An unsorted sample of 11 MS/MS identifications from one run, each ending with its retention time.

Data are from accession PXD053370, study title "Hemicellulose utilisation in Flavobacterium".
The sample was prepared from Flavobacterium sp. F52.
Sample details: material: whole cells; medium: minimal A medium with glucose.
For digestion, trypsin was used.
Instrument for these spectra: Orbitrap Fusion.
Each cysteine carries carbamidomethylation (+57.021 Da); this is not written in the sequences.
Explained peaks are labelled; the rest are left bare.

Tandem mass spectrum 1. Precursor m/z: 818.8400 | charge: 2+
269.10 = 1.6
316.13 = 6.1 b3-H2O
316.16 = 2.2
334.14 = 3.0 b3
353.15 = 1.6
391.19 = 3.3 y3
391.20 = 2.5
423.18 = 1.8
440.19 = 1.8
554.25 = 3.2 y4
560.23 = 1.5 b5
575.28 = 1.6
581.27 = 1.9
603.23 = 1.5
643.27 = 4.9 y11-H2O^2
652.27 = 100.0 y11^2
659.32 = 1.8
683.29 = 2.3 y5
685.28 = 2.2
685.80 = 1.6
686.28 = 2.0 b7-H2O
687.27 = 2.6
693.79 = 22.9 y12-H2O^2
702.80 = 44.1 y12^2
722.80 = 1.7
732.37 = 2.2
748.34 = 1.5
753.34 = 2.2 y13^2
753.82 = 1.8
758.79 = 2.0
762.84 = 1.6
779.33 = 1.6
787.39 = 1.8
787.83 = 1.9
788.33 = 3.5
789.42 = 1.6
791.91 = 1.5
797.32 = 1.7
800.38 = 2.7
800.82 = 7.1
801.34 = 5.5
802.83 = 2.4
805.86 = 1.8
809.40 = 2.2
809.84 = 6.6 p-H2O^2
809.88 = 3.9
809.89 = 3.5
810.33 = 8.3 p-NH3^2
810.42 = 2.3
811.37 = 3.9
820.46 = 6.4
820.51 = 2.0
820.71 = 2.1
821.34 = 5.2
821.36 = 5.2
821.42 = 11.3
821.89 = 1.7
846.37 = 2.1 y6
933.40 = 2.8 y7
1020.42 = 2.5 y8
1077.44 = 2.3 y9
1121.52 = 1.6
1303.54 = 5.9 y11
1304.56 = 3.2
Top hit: MTTPEGSSYEYTDR
Confidence: 0.99
Elution time: 20.2 minutes

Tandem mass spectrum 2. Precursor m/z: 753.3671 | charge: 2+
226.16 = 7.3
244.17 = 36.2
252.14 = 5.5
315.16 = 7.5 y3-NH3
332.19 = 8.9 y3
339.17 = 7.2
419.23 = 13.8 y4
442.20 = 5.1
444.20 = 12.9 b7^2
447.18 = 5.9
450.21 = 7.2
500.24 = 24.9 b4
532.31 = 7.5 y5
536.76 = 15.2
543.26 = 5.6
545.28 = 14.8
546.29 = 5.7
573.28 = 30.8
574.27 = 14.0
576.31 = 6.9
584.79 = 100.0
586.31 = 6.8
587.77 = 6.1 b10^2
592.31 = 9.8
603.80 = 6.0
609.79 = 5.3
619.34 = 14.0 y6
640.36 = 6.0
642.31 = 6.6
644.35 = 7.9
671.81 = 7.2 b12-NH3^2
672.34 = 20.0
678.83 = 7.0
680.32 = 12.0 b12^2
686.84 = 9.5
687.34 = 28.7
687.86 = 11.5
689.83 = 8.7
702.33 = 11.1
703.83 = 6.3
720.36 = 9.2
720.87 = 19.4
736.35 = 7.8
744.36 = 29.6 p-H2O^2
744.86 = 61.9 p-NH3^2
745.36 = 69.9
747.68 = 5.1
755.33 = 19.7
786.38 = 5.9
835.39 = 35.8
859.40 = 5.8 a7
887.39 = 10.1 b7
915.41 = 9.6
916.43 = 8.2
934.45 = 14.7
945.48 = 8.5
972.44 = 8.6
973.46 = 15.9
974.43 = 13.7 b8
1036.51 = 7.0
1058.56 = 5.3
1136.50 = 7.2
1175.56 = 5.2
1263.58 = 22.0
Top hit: RLDDNSWSISNAK
Confidence: 0.99
Elution time: 22.5 minutes

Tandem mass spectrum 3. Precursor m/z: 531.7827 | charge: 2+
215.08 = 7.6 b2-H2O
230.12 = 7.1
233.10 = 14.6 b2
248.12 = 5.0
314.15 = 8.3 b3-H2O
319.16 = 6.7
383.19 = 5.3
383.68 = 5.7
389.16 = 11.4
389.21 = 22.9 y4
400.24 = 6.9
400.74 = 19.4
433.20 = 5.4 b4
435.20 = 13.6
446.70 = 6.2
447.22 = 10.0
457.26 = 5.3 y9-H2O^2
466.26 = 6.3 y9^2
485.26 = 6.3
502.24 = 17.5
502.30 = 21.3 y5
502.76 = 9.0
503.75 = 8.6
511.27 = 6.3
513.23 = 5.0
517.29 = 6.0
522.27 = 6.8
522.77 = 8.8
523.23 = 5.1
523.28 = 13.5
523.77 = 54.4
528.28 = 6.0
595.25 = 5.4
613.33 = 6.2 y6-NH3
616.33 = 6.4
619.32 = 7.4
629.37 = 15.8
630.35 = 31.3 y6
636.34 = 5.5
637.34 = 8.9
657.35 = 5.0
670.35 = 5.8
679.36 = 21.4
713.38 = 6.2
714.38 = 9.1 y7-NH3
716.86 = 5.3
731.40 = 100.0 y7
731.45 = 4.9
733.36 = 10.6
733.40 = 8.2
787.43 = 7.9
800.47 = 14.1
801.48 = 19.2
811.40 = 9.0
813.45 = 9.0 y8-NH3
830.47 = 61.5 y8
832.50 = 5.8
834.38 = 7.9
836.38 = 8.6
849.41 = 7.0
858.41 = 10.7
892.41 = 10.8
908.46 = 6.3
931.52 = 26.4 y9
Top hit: MTVTQINAGK
Confidence: 0.99
Elution time: 18.1 minutes

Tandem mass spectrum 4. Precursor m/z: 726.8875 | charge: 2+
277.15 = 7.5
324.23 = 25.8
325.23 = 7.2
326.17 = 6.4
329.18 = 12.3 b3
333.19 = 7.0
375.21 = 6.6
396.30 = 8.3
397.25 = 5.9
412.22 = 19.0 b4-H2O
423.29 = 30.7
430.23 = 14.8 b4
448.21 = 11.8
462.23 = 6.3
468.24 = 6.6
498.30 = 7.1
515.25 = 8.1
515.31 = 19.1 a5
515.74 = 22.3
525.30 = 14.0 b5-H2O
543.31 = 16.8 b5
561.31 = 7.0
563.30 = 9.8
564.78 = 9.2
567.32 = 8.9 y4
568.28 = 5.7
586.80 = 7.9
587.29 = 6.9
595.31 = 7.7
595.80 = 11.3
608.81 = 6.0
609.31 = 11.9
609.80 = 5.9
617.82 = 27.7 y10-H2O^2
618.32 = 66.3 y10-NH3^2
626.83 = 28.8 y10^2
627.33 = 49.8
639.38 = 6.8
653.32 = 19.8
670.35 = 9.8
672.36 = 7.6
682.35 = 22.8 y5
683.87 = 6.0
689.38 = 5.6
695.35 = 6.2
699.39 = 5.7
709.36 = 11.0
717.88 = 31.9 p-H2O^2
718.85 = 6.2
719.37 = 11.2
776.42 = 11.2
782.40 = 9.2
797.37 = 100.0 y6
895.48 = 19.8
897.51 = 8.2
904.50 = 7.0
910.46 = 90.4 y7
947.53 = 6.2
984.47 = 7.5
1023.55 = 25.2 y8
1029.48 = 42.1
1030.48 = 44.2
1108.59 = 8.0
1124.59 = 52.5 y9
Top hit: SLQTLIDDYTKR
Confidence: 0.99
Elution time: 38.8 minutes

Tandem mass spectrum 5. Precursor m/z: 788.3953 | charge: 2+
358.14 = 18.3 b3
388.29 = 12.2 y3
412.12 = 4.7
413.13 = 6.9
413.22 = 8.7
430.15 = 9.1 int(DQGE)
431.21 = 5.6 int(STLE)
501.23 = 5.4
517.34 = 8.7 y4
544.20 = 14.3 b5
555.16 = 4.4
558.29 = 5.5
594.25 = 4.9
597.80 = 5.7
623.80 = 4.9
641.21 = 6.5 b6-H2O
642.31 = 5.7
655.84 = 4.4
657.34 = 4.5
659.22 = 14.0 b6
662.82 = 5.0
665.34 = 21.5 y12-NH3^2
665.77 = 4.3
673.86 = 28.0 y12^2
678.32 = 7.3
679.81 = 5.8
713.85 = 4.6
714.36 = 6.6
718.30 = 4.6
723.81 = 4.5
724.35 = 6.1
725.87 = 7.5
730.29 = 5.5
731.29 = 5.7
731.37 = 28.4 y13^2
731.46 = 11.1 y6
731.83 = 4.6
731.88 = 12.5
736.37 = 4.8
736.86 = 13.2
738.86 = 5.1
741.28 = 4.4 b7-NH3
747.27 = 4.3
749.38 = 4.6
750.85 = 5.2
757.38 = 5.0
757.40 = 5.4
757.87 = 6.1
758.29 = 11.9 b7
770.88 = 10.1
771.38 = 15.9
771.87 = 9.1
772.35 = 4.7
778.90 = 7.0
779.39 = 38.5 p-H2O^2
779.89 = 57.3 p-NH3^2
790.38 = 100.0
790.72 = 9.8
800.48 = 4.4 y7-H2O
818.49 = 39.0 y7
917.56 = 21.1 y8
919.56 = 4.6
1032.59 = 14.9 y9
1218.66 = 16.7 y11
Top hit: NDQGEDVSTLEIKK
Confidence: 0.99
Elution time: 19.1 minutes

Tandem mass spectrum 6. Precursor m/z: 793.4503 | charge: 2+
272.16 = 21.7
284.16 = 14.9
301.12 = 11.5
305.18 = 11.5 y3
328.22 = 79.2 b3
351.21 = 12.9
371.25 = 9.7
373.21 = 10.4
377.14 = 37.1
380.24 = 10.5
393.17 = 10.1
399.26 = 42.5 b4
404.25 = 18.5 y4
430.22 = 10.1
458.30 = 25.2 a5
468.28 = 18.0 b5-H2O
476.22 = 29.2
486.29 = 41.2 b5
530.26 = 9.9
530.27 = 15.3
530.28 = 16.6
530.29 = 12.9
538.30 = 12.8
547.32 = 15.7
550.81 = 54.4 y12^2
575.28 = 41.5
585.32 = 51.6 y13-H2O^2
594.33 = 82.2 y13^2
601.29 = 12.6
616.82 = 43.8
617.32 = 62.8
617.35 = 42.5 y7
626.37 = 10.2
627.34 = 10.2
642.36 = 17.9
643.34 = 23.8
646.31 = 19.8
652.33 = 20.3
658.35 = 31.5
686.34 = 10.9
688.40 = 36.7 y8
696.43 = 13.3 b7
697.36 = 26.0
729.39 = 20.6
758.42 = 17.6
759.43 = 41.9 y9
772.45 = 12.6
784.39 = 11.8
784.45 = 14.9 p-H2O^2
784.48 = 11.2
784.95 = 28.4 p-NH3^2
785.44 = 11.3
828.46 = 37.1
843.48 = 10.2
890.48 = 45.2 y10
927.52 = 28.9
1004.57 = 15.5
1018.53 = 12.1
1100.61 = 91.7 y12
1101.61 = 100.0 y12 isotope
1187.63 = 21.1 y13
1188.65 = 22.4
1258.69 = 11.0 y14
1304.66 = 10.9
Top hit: TLLASPIMAAAAAVTGK
Confidence: 0.99
Elution time: 44.1 minutes

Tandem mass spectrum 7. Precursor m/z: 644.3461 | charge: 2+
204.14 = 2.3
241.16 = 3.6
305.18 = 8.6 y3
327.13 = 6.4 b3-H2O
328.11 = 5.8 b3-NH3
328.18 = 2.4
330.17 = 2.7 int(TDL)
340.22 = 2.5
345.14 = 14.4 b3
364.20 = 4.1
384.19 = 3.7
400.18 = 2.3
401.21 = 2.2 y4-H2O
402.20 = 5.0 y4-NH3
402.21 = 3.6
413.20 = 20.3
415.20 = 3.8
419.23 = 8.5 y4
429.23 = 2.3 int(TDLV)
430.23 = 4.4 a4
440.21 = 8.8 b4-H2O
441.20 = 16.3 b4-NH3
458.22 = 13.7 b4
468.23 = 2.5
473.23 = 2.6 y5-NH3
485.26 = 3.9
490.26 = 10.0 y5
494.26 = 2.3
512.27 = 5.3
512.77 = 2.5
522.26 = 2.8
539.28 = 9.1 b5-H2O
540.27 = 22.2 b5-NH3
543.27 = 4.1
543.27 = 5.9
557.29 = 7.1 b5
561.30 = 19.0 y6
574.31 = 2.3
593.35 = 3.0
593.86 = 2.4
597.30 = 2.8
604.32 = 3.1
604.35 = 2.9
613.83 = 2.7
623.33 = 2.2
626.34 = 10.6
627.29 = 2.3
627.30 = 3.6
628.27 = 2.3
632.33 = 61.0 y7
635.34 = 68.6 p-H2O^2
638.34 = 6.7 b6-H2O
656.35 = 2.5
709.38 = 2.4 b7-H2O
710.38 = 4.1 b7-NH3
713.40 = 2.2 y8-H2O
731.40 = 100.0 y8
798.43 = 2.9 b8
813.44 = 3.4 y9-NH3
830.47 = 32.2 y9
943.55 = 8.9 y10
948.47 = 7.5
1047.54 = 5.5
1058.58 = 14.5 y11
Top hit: QTDLVVAAANTGK
Confidence: 0.99
Elution time: 22.1 minutes

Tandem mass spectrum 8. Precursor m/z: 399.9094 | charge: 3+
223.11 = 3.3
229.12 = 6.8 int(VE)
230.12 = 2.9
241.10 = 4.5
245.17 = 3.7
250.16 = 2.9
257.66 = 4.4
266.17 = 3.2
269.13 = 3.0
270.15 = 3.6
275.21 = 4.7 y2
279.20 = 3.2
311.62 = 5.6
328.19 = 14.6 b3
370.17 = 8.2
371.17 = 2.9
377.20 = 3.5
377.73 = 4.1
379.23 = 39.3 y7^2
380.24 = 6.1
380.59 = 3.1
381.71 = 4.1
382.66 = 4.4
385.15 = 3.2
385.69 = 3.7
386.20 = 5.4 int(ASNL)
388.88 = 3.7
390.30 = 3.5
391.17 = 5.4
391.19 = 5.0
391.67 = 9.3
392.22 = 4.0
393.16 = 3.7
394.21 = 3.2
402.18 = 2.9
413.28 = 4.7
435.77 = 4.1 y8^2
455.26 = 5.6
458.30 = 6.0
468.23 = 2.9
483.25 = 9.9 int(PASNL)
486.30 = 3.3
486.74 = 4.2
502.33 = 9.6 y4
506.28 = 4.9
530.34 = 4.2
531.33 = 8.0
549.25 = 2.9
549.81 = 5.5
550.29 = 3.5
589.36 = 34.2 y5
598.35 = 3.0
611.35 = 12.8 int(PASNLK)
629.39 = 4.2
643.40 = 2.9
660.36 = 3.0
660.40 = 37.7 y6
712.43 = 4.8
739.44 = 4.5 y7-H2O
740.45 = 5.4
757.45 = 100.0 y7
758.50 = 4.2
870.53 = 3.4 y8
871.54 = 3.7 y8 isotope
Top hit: VVEIPASNLKK
Confidence: 0.99
Elution time: 19.4 minutes

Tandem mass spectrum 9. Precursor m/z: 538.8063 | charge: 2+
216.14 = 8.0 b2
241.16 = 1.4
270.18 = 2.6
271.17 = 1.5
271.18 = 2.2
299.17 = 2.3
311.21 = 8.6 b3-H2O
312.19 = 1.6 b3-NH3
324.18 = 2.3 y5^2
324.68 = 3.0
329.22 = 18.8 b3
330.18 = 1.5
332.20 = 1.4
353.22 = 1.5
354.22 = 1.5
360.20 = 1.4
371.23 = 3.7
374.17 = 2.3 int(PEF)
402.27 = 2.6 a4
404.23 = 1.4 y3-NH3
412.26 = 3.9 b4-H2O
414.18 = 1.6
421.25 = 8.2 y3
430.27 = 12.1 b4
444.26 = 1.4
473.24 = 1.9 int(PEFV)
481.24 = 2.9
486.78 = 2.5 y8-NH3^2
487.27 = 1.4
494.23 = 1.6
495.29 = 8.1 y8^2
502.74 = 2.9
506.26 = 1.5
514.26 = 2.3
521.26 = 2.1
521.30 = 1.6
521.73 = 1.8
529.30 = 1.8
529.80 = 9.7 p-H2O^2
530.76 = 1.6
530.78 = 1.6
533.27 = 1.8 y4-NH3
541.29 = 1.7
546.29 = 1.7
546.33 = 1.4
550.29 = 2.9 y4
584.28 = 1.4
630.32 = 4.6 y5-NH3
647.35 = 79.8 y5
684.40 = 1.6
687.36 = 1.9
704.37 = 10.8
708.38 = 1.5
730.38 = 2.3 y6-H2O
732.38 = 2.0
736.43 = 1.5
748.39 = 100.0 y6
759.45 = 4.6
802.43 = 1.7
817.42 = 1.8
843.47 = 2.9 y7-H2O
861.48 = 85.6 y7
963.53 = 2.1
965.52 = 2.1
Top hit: SKITPEFVR
Confidence: 0.99
Elution time: 19.6 minutes

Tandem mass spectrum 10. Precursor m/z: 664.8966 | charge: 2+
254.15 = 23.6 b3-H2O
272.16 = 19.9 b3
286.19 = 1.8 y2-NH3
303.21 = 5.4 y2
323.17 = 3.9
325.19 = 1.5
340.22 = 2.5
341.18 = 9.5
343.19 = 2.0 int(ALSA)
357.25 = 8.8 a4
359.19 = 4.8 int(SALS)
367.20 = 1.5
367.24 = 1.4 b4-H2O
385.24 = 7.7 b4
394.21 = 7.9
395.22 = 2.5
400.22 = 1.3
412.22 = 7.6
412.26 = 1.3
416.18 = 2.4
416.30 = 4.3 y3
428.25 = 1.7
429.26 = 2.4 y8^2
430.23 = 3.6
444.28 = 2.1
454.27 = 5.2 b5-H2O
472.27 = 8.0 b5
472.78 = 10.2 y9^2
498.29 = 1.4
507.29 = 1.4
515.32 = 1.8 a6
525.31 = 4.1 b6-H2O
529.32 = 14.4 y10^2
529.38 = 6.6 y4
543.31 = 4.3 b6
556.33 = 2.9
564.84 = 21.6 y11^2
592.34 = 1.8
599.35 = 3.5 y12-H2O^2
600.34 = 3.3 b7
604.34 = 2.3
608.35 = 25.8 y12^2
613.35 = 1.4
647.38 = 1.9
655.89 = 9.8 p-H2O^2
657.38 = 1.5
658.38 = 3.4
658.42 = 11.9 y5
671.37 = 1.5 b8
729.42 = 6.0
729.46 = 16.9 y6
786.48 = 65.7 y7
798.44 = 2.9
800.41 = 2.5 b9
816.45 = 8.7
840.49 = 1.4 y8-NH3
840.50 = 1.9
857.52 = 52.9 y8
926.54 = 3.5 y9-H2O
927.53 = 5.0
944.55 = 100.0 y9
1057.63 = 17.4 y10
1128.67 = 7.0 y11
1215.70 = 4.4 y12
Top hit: LSALSAGAEIIRK
Confidence: 0.99
Elution time: 27.9 minutes

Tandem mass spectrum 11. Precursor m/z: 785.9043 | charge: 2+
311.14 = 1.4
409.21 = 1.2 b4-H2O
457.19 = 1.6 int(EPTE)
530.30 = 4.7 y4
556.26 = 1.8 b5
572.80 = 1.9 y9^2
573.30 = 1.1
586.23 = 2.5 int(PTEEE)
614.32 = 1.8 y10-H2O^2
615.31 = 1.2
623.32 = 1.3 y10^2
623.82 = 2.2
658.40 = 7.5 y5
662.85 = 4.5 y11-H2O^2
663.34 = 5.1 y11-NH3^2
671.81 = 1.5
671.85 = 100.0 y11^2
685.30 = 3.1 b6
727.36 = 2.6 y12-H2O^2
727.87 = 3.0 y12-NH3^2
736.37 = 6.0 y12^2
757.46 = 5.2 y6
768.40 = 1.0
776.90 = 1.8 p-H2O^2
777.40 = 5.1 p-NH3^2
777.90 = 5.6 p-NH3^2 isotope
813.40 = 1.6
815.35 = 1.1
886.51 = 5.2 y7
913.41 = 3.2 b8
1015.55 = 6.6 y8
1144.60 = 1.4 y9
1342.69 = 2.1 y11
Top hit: VEPTEEEVKNQIR
Confidence: 0.99
Elution time: 18.4 minutes